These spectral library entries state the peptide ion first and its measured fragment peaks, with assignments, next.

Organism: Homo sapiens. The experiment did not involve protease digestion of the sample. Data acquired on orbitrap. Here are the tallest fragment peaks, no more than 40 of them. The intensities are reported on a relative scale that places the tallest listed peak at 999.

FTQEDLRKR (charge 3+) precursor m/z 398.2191
84.045 54 imm(E-H2O)
84.082 38 imm(K-NH3)
86.097 57 imm(L/I)
89.060 114
104.071 36
120.081 796 imm(F)
129.102 60
133.086 113
175.120 200 y1
176.107 170
183.114 51
185.092 120
195.124 532
201.124 48
204.049 279
221.129 129 a2
226.119 54
229.167 47
249.122 37 b2
266.088 40
298.173 62
319.130 202
369.226 88
380.185 53
459.222 36
463.763 74 y7-H2O++
464.256 144 y7-NH3++
572.401 508 y4
611.364 38
670.399 114 y5-NH3
687.426 69 y5
816.467 98 y6
909.491 88
910.479 37
944.528 554 y7
964.483 85
1001.550 59
1027.553 107 y8-H2O
1045.577 999 y8
1055.563 127
Estimated confidence: very high

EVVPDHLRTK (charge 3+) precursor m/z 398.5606
84.044 36 imm(E-H2O)
84.082 31 imm(K-NH3)
86.097 46 imm(L/I)
102.056 22 a1
110.072 53 imm(H)
120.081 16
129.102 59 y1-H2O
130.087 22 y1-NH3
136.076 39
175.121 24
183.113 149
185.092 28 PD-CO internal
201.124 68 a2
211.108 27 b2-H2O
213.087 48 PD internal
229.118 18 b2
263.658 18
282.182 15
292.178 25
317.175 30
326.163 17
350.145 19 PDH internal
368.214 15
376.214 24 y6-H2O++
404.267 22 y3
439.239 17
474.272 15 y8-H2O++
517.348 88 y4
526.312 22
546.305 16
654.406 416 y5
738.392 96
769.433 222 y6
807.418 66
830.460 25
848.474 236 y7-H2O
866.488 999 y7
965.553 174 y8
989.554 91
993.502 66
Estimated confidence: very high

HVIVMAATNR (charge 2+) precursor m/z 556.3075
84.044 16
84.082 34
86.097 73 imm(L/I)
110.072 353 imm(H)
112.087 16 imm(R-NH3)
120.081 16
129.102 45
136.075 16
138.066 42
143.118 64
164.119 36
171.113 61
175.120 71 y1
181.108 18
182.045 19
185.092 15
185.165 20 VI-CO internal
187.108 20
201.124 32
209.106 60
209.140 500 a2
213.159 15 VI internal
229.117 15
237.135 399 b2
315.171 21
332.209 141 b3-H2O
350.220 78 b3
449.287 33 b4
461.249 26 y4
527.294 39
532.285 66 y5
547.801 27
663.325 166 y6
726.385 344
741.421 20
762.394 298 y7
858.449 18 y8-NH3
875.478 999 y8
904.487 88
974.550 207 y9
Estimated confidence: very high

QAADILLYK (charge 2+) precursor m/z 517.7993
84.082 161 imm(K-NH3)
86.097 959 imm(L/I)
87.045 249
89.061 436
101.072 125 a1
129.103 280 y1-H2O
130.087 248 y1-NH3
134.090 132
136.076 385 imm(Y)
147.113 495 y1
155.082 273
167.082 134
172.109 217 a2
177.113 142
182.093 123 b2-H2O
221.081 164
227.175 121 IL internal
261.132 127
265.164 433
284.160 148
310.177 810 y2
368.158 181 b4-H2O
369.140 345 b4-NH3
413.244 121 ADIL internal
423.261 395 y3
454.232 115
481.240 269 b5-H2O
482.228 205 b5-NH3
500.280 265
536.346 365 y4
594.326 551 b6-H2O
619.303 407
649.427 294 y5
707.405 357 b7-H2O
732.388 270
764.461 326 y6
835.491 331 y7
845.474 231
1016.581 999
1057.608 153
Estimated confidence: very high

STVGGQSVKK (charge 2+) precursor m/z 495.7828
70.065 16
72.081 374 imm(V)
84.081 28 imm(K-NH3)
98.061 20
116.071 89
129.103 71 y1-H2O
130.087 30 y1-NH3
143.082 112
147.113 63 y1
157.097 16 VG internal
161.092 191 a2
171.077 86 b2-H2O
173.129 48 TV-CO internal
175.120 18
189.087 258 b2
201.124 26 TV internal
225.124 19
242.151 21
270.145 158 b3-H2O
275.208 74 y2
374.276 20 y3
394.172 21
411.199 40
429.211 31
461.310 42 y4
462.754 21
558.301 17
615.318 16
646.389 129 y6
685.402 20 y7-H2O
686.391 18 y7-NH3
703.410 999 y7
802.479 902 y8
898.486 33
903.533 85 y9
925.506 241
937.512 50
941.534 28
972.554 90
990.560 412 precursor
Estimated confidence: very high